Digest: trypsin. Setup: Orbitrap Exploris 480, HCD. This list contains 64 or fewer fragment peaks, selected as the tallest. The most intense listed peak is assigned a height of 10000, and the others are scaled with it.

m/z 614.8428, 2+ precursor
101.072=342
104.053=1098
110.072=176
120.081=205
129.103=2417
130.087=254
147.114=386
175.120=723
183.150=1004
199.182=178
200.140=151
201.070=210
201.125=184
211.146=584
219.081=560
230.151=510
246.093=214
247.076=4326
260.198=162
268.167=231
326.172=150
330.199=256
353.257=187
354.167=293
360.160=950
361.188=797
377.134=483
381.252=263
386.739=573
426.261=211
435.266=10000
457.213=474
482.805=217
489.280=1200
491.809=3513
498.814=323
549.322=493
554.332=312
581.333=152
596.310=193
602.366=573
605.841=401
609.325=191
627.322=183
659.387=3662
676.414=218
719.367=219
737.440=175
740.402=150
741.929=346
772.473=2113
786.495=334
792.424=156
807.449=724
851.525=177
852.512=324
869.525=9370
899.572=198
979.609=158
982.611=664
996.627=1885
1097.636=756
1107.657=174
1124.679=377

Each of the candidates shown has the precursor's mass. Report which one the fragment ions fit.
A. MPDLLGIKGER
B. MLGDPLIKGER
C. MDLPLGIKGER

C (MDLPLGIKGER).

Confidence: 0.99
Annotated peaks:
ion	m/z
immonium M	104.053
y1	175.120
int LP-CO	183.150
int LP	211.146
a2	219.081
b2	247.076
int PLG	268.167
int DLP	326.172
y6^2	330.199
b3	360.160
y3	361.188
int LPLG	381.252
y7^2	386.739
y8-H2O^2	426.261
y8^2	435.266
b4	457.213
y9-H2O^2	482.805
y4	489.280
y9^2	491.809
y10^2	549.322
y5	602.366
precursor-H2O^2	605.841
b6	627.322
y6	659.387
b7	740.402
y7	772.473
y8	869.525
y9	982.611
y10	1097.636